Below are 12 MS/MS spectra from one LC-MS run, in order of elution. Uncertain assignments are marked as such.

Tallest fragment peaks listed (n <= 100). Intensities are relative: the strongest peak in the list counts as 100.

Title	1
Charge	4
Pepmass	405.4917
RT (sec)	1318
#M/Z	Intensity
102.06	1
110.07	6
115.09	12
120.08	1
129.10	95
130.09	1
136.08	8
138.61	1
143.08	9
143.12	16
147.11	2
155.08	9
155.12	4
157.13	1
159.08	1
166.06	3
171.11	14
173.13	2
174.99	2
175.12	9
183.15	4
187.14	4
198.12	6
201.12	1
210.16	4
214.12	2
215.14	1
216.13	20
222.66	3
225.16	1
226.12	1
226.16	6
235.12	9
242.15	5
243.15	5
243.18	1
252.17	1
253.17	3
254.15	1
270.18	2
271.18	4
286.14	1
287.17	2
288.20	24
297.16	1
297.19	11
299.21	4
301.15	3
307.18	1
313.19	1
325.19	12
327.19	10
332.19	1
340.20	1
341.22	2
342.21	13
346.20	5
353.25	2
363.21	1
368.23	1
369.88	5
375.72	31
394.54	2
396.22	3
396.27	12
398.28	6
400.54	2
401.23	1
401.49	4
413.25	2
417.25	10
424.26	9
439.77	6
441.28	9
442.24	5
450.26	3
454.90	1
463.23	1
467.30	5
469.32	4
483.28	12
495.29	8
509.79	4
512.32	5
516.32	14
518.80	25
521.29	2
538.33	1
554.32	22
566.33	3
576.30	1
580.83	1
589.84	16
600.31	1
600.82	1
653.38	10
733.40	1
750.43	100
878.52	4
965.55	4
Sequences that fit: {"[Carbamyl]-KVAVAAASKPHVEIR": 0.80, "other": 0.20}
Matched peaks:
  102.06 immonium E
  110.07 immonium H
  115.09 int. AA-CO
  143.08 int. AA
  143.12 int. VA-CO
  159.08 int. AS
  171.11 int. VA
  175.12 y1
  198.12 int. SK-H2O
  214.12 int. AAA
  216.13 int. SK
  226.16 int. KP
  235.12 int. PH
  242.15 int. AVA
  243.18 a2
  253.17 b2-H2O
  254.15 b2-NH3
  270.18 int. VAV
  271.18 b2
  287.17 int. ASK
  288.20 y2
  301.15 int. AAAS
  313.19 int. SKP
  325.19 b3-NH3
  327.19 y5++
  341.22 int. VAVA
  342.21 b3
  346.20 y9+++
  363.21 int. KPH
  369.88 y10+++
  375.72 y6++
  401.23 p-NH3++++
  417.25 y3
  424.26 b4-NH3
  439.77 y7++
  441.28 b4
  463.23 int. PHVE
  483.28 y8++
  495.29 b5-NH3
  509.79 y9-H2O++
  512.32 b5
  516.32 y4
  518.80 y9++
  554.32 y10++
  566.33 b6-NH3
  580.83 y11-H2O++
  589.84 y11++
  653.38 y5
  733.40 y6-NH3
  750.43 y6
  878.52 y7
  965.55 y8

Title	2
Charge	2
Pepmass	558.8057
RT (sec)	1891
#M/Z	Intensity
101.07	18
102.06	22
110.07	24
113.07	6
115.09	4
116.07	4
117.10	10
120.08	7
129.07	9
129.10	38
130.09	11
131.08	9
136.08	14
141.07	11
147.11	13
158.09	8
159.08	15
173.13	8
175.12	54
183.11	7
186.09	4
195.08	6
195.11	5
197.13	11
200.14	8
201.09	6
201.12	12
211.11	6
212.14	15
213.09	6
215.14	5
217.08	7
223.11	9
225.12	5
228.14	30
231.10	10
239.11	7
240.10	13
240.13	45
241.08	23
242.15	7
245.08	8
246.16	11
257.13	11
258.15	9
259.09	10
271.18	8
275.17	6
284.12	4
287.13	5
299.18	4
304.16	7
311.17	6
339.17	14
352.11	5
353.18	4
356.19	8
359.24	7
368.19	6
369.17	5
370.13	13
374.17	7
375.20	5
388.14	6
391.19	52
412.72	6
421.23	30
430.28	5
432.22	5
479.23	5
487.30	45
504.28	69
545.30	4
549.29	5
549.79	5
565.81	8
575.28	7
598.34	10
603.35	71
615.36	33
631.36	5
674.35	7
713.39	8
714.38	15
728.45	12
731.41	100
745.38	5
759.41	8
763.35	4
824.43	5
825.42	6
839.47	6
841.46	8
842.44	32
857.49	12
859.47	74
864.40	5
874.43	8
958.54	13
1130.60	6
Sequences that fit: {"GTVQQVISER": 0.99}
Precursor error: +3.0 ppm
Matched peaks:
  101.07 immonium Q
  102.06 immonium E
  131.08 a2
  141.07 b2-H2O
  158.09 y1-NH3
  159.08 b2
  173.13 int. TV-CO
  175.12 y1
  183.11 int. TV-H2O
  200.14 int. VQ-CO
  201.12 int. TV
  217.08 int. SE
  228.14 int. VQ
  240.13 b3-H2O
  257.13 int. QQ
  258.15 b3
  287.13 y2-NH3
  304.16 y2
  356.19 int. VQQ
  368.19 b4-H2O
  369.17 b4-NH3
  374.17 y3-NH3
  391.19 y3
  421.23 y7-H2O++
  504.28 y4
  549.79 p-H2O++
  603.35 y5
  713.39 y6-H2O
  714.38 y6-NH3
  731.41 y6
  841.46 y7-H2O
  842.44 y7-NH3
  859.47 y7
  958.54 y8

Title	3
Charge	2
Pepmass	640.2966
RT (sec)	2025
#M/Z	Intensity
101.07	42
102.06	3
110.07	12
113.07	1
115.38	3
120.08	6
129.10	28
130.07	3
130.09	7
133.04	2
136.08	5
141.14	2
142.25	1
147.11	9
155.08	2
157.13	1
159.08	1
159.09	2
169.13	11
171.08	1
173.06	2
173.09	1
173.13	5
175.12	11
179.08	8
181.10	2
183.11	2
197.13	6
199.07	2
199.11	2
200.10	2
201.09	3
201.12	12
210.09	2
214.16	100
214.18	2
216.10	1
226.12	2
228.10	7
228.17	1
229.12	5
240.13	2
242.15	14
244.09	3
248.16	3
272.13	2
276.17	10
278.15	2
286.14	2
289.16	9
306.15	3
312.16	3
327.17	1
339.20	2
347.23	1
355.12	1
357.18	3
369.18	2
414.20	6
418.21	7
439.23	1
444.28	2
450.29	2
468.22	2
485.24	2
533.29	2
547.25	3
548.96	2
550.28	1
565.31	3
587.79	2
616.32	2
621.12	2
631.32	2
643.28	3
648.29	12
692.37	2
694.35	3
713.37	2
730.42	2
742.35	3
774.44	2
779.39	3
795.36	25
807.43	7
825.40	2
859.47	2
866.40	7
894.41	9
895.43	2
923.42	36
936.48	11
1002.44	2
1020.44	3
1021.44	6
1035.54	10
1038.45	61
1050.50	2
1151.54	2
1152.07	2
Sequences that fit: {"[Carbamidomethyl]-ALDGAFTEENR": 0.75, "other": 0.25}
Matched peaks:
  101.07 a1
  102.06 immonium E
  120.08 immonium F
  173.06 int. DG
  175.12 y1
  201.12 int. LD-CO
  214.16 a2
  216.10 int. EN-CO
  229.12 int. LD
  242.15 b2
  244.09 int. EN
  272.13 y2-NH3
  286.14 int. LDG
  289.16 y2
  357.18 b3
  414.20 b4
  418.21 y3
  485.24 b5
  547.25 y4
  648.29 y5
  795.36 y6
  866.40 y7
  923.42 y8
  1020.44 y9-H2O
  1021.44 y9-NH3
  1038.45 y9
  1151.54 y10

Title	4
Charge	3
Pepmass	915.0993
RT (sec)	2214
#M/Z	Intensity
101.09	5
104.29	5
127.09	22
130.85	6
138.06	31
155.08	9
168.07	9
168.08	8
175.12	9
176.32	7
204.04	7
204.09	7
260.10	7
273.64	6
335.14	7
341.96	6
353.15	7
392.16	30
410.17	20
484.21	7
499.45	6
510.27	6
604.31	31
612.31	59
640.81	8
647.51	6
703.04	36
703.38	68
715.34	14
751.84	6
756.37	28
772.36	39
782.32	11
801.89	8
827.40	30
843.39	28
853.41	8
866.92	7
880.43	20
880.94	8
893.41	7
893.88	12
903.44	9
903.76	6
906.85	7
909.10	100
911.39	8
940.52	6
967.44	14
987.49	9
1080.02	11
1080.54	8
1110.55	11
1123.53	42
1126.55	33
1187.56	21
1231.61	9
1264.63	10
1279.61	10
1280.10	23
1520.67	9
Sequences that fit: {"QGPSGASGERGPPGPMGPP[Oxidation]GLAGPP[Oxidation]GESGR": 0.15, "QGPSGASGERGPP[Oxidation]GPMGPPGLAGPP[Oxidation]GESGR": 0.15, "other": 0.70}
Too few site-determining ions to place the modification firmly.
Matched peaks, assuming the first:
  127.09 int. GP-CO
  155.08 int. GP
  168.08 b2-H2O
  175.12 y1
  353.15 b4-NH3
  410.17 b5-NH3
  484.21 b11-NH3++
  612.31 y13++
  640.81 y14++
  715.34 y7
  751.84 b17-H2O++
  772.36 y8
  843.39 y9
  880.43 y19++
  909.10 p-H2O+++
  967.44 b11-NH3
  1080.02 y23++
  1123.53 y24++
  1126.55 y12
  1187.56 y26++
  1279.61 y28++
  1520.67 b17

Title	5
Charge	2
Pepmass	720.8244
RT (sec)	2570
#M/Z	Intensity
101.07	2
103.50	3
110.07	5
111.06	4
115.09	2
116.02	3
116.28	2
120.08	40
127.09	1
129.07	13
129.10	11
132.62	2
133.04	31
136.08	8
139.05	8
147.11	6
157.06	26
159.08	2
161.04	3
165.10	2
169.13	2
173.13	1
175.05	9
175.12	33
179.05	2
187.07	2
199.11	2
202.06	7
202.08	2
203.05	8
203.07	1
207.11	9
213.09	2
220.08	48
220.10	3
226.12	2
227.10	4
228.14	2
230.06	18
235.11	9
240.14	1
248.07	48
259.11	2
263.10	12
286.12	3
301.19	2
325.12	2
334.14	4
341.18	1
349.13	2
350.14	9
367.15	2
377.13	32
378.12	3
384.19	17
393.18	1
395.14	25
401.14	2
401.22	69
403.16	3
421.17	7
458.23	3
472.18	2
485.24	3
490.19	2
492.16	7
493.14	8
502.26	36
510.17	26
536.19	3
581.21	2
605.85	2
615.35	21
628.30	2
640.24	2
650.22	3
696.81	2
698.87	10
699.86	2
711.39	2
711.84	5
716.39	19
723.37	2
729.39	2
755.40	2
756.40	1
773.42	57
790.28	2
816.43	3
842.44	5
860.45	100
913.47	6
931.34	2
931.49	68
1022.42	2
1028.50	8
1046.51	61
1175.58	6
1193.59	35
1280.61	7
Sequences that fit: {"C[Carbamidomethyl]SFDASGTLTPER": 0.99}
Precursor error: -0.6 ppm
Matched peaks:
  120.08 immonium F
  133.04 a1
  159.08 int. AS
  175.12 y1
  187.07 int. DA
  199.11 int. TP
  207.11 int. SF-CO
  220.08 a2
  227.10 int. PE
  230.06 b2-H2O
  235.11 int. SF
  248.07 b2
  263.10 int. FD
  334.14 int. FDA
  367.15 a3
  377.13 b3-H2O
  384.19 y3-NH3
  395.14 b3
  401.22 y3
  421.17 int. SFDA
  485.24 y4-NH3
  492.16 b4-H2O
  502.26 y4
  510.17 b4
  581.21 b5
  615.35 y5
  650.22 b6-H2O
  716.39 y6
  755.40 y7-H2O
  756.40 y7-NH3
  773.42 y7
  842.44 y8-H2O
  860.45 y8
  913.47 y9-H2O
  931.49 y9
  1022.42 b10-H2O
  1028.50 y10-H2O
  1046.51 y10
  1175.58 y11-H2O
  1193.59 y11
  1280.61 y12

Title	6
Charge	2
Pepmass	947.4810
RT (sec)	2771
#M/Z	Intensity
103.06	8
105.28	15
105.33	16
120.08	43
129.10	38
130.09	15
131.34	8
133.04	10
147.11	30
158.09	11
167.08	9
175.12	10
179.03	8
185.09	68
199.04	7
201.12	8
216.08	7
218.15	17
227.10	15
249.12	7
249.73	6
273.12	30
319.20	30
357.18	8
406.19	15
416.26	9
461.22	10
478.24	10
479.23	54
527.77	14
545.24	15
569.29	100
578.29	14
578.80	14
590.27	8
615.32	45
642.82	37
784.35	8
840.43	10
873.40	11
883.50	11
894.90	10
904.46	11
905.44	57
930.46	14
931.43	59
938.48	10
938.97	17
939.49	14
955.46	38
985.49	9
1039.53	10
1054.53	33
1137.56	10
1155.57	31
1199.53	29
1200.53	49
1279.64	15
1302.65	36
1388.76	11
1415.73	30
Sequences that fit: {"[Carbamidomethyl]-SQSVRPGADVTFIC[Carbamidomethyl]TAK": 0.75, "other": 0.25}
Matched peaks:
  120.08 immonium F
  129.10 y1-H2O
  130.09 y1-NH3
  133.04 immonium C(cam)
  147.11 y1
  201.12 y2-NH3
  218.15 y2
  249.12 int. TF
  273.12 b2
  319.20 y3
  461.22 y4-H2O
  478.24 b9++
  479.23 y4
  527.77 b10++
  569.29 b11-H2O++
  578.29 b11++
  578.80 b11++ isotope
  615.32 b5
  642.82 b12-H2O++
  840.43 b8
  938.48 p-H2O++
  938.97 p-NH3++
  939.49 y8
  955.46 b9
  1054.53 b10
  1137.56 b11-H2O
  1155.57 b11
  1279.64 y12
  1302.65 b12
  1415.73 b13

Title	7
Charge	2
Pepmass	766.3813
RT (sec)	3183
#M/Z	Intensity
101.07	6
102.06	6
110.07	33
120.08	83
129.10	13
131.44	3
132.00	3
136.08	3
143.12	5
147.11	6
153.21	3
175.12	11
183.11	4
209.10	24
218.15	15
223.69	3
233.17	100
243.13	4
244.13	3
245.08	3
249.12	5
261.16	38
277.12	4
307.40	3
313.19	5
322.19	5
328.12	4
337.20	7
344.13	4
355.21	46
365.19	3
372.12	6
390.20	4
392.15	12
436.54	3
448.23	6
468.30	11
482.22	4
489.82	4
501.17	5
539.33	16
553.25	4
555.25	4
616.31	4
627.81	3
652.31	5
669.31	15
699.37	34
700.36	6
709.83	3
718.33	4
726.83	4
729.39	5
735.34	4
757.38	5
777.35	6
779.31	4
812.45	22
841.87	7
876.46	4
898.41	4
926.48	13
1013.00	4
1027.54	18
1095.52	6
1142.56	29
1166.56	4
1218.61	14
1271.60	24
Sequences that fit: {"LFEDTNLC[Carbamidomethyl]AIHAK": 0.99}
Precursor error: -1.3 ppm
Matched peaks:
  102.06 immonium E
  110.07 immonium H
  120.08 immonium F
  129.10 y1-H2O
  147.11 y1
  209.10 int. HA
  218.15 y2
  233.17 a2
  245.08 int. ED
  249.12 int. FE-CO
  261.16 b2
  277.12 int. FE
  322.19 int. AIH
  337.20 y3-H2O
  355.21 y3
  390.20 b3
  392.15 int. FED
  468.30 y4
  482.22 int. C[Carbamidomethyl]AIH
  539.33 y5
  699.37 y6
  709.83 y12++
  757.38 p-H2O++
  812.45 y7
  926.48 y8
  1027.54 y9
  1142.56 y10
  1271.60 y11

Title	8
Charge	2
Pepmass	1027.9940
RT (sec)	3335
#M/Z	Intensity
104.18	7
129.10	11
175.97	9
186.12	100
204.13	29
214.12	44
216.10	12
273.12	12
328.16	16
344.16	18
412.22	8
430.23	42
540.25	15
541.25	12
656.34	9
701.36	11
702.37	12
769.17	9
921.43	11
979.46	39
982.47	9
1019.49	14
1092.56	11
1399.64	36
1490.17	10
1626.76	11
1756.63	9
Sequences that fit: {"[Carbamidomethyl]-GVNTGAVGSYIYDRDPEGK": 0.35, "other": 0.65}
Matched peaks:
  129.10 y1-H2O
  186.12 a2
  204.13 y2
  214.12 b2
  216.10 int. NT
  273.12 int. NTG
  328.16 b3
  344.16 int. NTGA
  412.22 y4-H2O
  430.23 y4
  540.25 b6-NH3
  656.34 b7
  701.36 y6
  921.43 y17++
  979.46 y8
  1019.49 p-NH3++
  1399.64 y12
  1626.76 y15

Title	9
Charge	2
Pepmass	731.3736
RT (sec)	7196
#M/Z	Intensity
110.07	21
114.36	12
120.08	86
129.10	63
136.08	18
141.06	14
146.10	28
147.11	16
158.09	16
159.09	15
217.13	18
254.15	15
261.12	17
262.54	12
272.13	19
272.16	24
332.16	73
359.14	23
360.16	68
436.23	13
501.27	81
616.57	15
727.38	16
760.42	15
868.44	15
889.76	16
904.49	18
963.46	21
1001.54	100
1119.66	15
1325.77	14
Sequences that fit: unidentified

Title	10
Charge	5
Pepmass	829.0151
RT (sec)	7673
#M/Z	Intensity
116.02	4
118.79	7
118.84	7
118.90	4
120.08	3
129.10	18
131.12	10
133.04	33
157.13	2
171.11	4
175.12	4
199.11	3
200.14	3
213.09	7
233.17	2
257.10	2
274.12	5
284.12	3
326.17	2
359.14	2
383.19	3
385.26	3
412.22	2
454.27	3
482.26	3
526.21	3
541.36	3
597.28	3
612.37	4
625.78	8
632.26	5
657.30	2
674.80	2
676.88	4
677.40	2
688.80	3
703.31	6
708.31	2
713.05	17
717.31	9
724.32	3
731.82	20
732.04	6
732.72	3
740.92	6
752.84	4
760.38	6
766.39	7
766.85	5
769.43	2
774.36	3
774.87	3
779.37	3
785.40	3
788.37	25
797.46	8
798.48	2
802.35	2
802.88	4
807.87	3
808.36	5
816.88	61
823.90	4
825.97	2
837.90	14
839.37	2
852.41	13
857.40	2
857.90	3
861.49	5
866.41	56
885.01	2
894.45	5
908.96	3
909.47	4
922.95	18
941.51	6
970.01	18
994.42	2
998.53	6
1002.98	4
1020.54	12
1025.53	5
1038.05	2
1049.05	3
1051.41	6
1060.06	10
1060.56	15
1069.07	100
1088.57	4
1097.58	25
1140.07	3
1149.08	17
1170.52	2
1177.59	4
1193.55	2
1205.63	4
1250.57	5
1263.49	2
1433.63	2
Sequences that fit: {"KAPDAGGC[Carbamidomethyl]LH[Carbamidomethyl]ADPDLGVLC[Carbamidomethyl]PTGC[Carbamidomethyl]QLQEALLQQERPIR": 0.60, "KAPDAGGC[Carbamidomethyl]LHAD[Carbamidomethyl]PDLGVLC[Carbamidomethyl]PTGC[Carbamidomethyl]QLQEALLQQERPIR": 0.05, "other": 0.35}
Too few site-determining ions to place the modification firmly.
Matched peaks, assuming the first:
  133.04 immonium C(cam)
  171.11 int. LG
  175.12 y1
  199.11 int. PT
  200.14 b2
  213.09 int. PD
  274.12 int. C[Carbamidomethyl]L
  284.12 int. APD
  326.17 int. PDL
  359.14 int. C[Carbamidomethyl]PT
  383.19 int. PDLG
  385.26 y3
  412.22 b4
  482.26 int. PDLGV
  541.36 y4
  612.37 y10++
  625.78 b12++
  657.30 int. PTGC[Carbamidomethyl]QL
  676.88 y11++
  713.05 y18+++
  731.82 b14++
  740.92 y12++
  766.39 y19+++
  779.37 b15-H2O++
  788.37 b15++
  797.46 y13++
  807.87 b16-H2O++
  808.36 b16-NH3++
  816.88 b16++
  852.41 b9-H2O
  857.40 b17-H2O++
  857.90 b17-NH3++
  861.49 y14++
  866.41 b17++
  922.95 b18++
  941.51 y15++
  970.01 y16++
  1002.98 b19++
  1020.54 y17++
  1060.06 y18-H2O++
  1060.56 y18-NH3++
  1069.07 y18++
  1140.07 y19-H2O++
  1149.08 y19++
  1205.63 y20++
  1250.57 b12

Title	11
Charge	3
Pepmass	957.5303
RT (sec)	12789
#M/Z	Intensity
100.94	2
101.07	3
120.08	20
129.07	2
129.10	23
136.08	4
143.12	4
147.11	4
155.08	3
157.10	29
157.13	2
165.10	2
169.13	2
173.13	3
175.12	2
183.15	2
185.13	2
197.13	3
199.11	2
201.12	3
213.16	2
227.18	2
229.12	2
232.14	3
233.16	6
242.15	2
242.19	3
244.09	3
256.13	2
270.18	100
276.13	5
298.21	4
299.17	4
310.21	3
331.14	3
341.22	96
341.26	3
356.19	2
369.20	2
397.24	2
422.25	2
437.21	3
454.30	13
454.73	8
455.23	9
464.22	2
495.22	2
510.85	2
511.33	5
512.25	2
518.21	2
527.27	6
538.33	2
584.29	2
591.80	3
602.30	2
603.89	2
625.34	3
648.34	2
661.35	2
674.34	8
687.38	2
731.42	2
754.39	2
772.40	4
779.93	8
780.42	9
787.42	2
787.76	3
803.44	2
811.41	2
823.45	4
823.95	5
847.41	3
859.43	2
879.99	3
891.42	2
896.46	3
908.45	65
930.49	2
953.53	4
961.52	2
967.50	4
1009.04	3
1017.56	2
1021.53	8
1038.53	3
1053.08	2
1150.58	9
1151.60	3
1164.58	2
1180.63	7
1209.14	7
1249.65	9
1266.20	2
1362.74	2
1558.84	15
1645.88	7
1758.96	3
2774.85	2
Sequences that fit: {"[Carbamyl]-IIALGPTGAQFLSPVIVEIPHFASHGR": 0.90}
Precursor error: +3.1 ppm
Matched peaks:
  101.07 immonium Q
  120.08 immonium F
  129.07 int. GA
  129.10 a1
  155.08 int. GP
  157.10 b1
  157.13 int. IA-CO
  169.13 int. PV-CO
  173.13 int. LS-CO
  175.12 y1
  185.13 int. IA
  197.13 int. PV
  199.11 int. PT
  201.12 int. LS
  213.16 int. VI
  229.12 int. VE
  232.14 y2
  242.15 int. ALG
  242.19 a2
  256.13 int. GPT
  270.18 b2
  276.13 int. QF
  298.21 int. IAL
  310.21 int. PVI
  341.22 b3
  369.20 y3
  397.24 int. LSPV
  454.30 b4
  454.73 y8++
  455.23 int. PTGAQ
  511.33 b5
  527.27 y5
  602.30 int. PTGAQF
  674.34 y6
  779.93 y14++
  823.45 y15++
  823.95 y15++ isotope
  879.99 y16++
  891.42 y8-NH3
  908.45 y8
  953.53 y17++
  1009.04 y18-NH3++
  1017.56 y18++
  1021.53 y9
  1053.08 y19++
  1150.58 y10
  1180.63 y22++
  1209.14 y23++
  1249.65 y11
  1362.74 y12
  1558.84 y14
  1645.88 y15
  1758.96 y16

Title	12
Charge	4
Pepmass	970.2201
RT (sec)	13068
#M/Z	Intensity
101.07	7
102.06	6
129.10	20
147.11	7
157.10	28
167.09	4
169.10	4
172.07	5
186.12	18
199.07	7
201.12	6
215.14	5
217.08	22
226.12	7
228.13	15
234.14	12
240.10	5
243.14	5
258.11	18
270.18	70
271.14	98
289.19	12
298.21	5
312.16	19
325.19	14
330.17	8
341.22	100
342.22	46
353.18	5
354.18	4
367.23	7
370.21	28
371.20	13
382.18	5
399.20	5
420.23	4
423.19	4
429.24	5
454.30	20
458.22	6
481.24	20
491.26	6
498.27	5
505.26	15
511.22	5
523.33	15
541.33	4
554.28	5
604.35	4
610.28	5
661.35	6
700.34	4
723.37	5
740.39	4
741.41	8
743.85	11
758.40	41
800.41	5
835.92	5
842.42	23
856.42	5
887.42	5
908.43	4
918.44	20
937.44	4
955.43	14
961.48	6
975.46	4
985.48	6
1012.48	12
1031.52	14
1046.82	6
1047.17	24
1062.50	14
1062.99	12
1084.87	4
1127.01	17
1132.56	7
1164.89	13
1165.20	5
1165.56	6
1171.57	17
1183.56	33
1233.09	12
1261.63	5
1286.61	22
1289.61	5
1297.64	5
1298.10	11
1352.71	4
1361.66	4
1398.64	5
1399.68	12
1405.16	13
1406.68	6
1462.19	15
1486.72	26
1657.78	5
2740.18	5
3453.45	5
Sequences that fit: {"VGNVQELSELSEQVLETLHDAMH[Carbamidomethyl]ETLC[Carbamidomethyl]PGVTDAAK": 0.50, "VGNVQELSELSEQVLETLH[Carbamidomethyl]DAMHETLC[Carbamidomethyl]PGVTDAAK": 0.10, "VGNVQELSELSEQVLETLHDAM[Carbamidomethyl]HETLC[Carbamidomethyl]PGVTDAAK": 0.05, "other": 0.35}
Too few site-determining ions to place the modification firmly.
Matched peaks, assuming the first:
  101.07 immonium Q
  102.06 immonium E
  129.10 a2
  147.11 y1
  157.10 b2
  201.12 y2-NH3
  243.14 a3
  258.11 int. DAA
  271.14 b3
  289.19 y3
  312.16 int. ELS-H2O
  330.17 int. ELS
  341.22 int. QVL
  342.22 a4
  353.18 b4-NH3
  370.21 b4
  371.20 y8-NH3++
  399.20 int. GNVQ
  458.22 int. QELS
  481.24 b5-NH3
  498.27 b5
  505.26 y5
  610.28 b6-NH3
  661.35 y7
  723.37 b7-NH3
  740.39 b7
  758.40 y8
  918.44 y9
  955.43 y17++
  1031.52 y10
  1046.82 y28+++
  1062.50 y19++
  1127.01 y20++
  1132.56 y11
  1183.56 y21++
  1233.09 y22++
  1261.63 y12
  1361.66 y24++
  1405.16 y25++
  1657.78 y15

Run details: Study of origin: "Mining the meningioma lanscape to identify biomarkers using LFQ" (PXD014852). Species sampled: Homo sapiens. Sample details: material: brain tumor tissue; clinical group: meningioma. The proteins had been digested by trypsin. Mass spectrometer: Q Exactive. Fragmentation method: HCD.